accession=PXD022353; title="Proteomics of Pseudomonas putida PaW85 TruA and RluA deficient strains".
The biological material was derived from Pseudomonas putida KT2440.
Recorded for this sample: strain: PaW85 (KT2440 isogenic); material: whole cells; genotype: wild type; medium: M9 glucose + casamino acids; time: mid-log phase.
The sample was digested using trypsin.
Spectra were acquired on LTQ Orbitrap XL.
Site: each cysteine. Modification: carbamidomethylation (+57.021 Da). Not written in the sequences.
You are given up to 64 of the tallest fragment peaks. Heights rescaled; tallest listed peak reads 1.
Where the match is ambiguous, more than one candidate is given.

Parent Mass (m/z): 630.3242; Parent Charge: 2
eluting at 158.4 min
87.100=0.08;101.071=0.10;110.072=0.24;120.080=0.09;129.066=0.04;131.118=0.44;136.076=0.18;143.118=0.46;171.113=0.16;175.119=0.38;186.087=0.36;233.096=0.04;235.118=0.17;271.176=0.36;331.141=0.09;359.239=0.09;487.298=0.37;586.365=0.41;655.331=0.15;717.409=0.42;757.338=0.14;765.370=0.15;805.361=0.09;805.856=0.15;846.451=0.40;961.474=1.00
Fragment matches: 175.12 (y1), 359.24 (y3), 487.30 (y4), 586.37 (y5), 717.41 (y6), 846.45 (y7), 961.47 (y8), 129.07 (b2), 186.09 (b3), 271.18 (y2-17), 101.07 (a2), 143.12 (internal GL-28), 171.11 (internal GL)
Potential peptides:
- GAGLDEMVQAIR, 0.99
Mods: none; Monoisotopic mass: 1258.6340 Da; Error: -0.1 ppm; Explained intensity: 69%; Cleavages seen: 9 of 11; Source protein: Response regulator GacA (uvrY, Q88FJ6); Residues: 105-116; Organism: Pseudomonas putida; Measured neutral mass: 1258.634 Da